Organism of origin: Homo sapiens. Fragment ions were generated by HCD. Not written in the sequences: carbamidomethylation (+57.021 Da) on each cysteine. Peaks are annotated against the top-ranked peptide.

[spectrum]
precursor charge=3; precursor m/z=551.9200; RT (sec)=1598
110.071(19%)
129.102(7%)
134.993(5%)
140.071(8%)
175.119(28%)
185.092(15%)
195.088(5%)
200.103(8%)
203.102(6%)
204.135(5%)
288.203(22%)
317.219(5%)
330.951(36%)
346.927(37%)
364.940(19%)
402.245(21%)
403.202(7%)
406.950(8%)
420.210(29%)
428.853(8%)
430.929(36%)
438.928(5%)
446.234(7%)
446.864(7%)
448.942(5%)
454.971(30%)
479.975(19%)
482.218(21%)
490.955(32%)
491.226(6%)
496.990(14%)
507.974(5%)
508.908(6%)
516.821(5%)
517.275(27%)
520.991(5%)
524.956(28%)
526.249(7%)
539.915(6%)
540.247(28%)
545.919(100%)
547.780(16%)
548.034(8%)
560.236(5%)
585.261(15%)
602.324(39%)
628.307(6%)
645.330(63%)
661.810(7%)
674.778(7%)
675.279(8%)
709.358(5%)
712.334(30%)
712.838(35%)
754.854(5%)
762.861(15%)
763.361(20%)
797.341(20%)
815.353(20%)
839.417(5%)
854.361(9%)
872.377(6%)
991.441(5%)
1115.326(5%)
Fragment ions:
175.119 → y1 +R
288.203 → y2 +L
402.245 → y3 +N
517.275 → y4 +N[+0.9840]
645.330 → y5 +Q
839.417 → y7 +GH
420.210 → y7 2+
526.249 → y9 2+ +PD
661.810 → y11 2+ +DR
712.334 → y12 2+ +T
762.861 → y13 2+ +T
508.908 → y13 3+
815.353 → b7
872.377 → b8 +G
628.307 → y5-NH3
585.261 → b5-H2O
797.341 → b7-H2O
854.361 → b8-H2O
674.778 → b12-H2O 2+
675.279 → b12-NH3 2+
203.102 → a2
545.919 → p-H2O 3+
195.088 → internal GH
110.071 → Imm-H
712.838 → y12 2+ isotope
763.361 → y13 2+ isotope
Proposed sequence: ETTDRPDGHQN[+0.9840]NLR 80%; or ETTDRPDGHQNN[+0.9840]LR 5%
The site of the modification is ambiguous.
Source protein: Importin subunit beta-1 (KPNB1, Q14974)